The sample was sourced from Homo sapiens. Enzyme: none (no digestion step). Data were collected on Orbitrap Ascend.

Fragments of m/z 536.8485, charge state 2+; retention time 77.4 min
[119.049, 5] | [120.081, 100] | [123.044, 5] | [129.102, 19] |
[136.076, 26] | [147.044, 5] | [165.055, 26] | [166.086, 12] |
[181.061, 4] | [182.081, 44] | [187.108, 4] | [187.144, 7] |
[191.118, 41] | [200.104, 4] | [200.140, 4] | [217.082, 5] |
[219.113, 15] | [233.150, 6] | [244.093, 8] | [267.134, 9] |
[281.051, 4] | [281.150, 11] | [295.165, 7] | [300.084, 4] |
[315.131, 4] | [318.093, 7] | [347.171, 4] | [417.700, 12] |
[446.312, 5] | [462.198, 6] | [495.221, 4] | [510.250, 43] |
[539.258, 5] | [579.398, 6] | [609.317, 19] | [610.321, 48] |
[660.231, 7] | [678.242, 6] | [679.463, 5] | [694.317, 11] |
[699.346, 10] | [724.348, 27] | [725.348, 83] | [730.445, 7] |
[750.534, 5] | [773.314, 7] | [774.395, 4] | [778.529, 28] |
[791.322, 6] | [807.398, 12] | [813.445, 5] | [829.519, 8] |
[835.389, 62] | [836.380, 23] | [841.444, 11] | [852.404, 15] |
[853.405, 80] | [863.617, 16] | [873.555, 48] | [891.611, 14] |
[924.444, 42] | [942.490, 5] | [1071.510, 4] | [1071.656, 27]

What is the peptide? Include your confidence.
{"AKPRLLVLY": 0.98}

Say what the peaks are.
Imm-Y	136.076
y1	182.081
b2	200.140
y2	295.165
b8^2+	446.312
b6	679.463
a7	750.534
b7	778.529
a8	863.617
y7	873.555
b8	891.611
Likely also present: FAQDVGRMF (2+), giving y1 166.086, b2 219.113, b3 347.171, b4 462.198, y4 510.250, y5 609.317, y6 724.348, b7 774.395, y7 852.404